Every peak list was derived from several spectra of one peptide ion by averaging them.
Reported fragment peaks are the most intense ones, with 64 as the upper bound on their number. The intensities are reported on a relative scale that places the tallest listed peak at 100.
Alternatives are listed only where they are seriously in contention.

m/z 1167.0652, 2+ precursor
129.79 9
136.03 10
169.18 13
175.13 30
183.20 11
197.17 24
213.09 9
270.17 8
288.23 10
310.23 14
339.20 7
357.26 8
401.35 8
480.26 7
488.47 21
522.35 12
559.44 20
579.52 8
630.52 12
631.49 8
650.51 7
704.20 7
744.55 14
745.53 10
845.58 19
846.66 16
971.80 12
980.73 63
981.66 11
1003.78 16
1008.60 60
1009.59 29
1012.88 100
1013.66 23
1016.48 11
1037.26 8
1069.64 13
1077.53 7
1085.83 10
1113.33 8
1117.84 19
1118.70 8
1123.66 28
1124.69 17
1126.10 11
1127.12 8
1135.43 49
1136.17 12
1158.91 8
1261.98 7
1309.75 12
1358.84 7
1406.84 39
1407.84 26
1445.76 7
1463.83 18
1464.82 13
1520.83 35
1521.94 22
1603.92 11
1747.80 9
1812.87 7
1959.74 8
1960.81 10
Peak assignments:
- 175.13: y1 +R
- 288.23: y2 +I
- 401.35: y3 +L
- 488.47: y4 +S
- 559.44: y5 +A
- 630.52: y6 +A
- 744.55: y7 +N
- 845.58: y8 +T
- 1008.60: y9 +Y
- 1123.66: y10 +D
- 1309.75: y11 +W
- 1406.84: y12 +P
- 704.20: y12(2+)
- 1463.83: y13 +G
- 1520.83: y14 +G
- 1012.88: y19(2+)
- 1117.84: y21(2+) +PL
- 197.17: b2 +VP
- 310.23: b3 +L
- 522.35: b5 +PD
- 579.52: b6 +G
- 1445.76: y13-H2O
- 1003.78: y19-H2O(2+)
- 169.18: a2
- 1158.91: p-NH3(2+)
- 136.03: Imm-Y
- 1009.59: y9 isotope
- 1124.69: y10 isotope
- 1407.84: y12 isotope
- 1464.82: y13 isotope
- 1521.94: y14 isotope
Top candidate: VPLPDGSM(+15.99)GGPWDYTNAASLIR 0.99
Formula: C103H157N27O33S
Monoisotopic mass: 2332.1158 Da
Order not fixed by the main ion series: P4-D5, S7-M8

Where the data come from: The material is from Zea mays. Tandem mass spectra were obtained by HCD. Fragment m/z values are accurate only to about 0.5.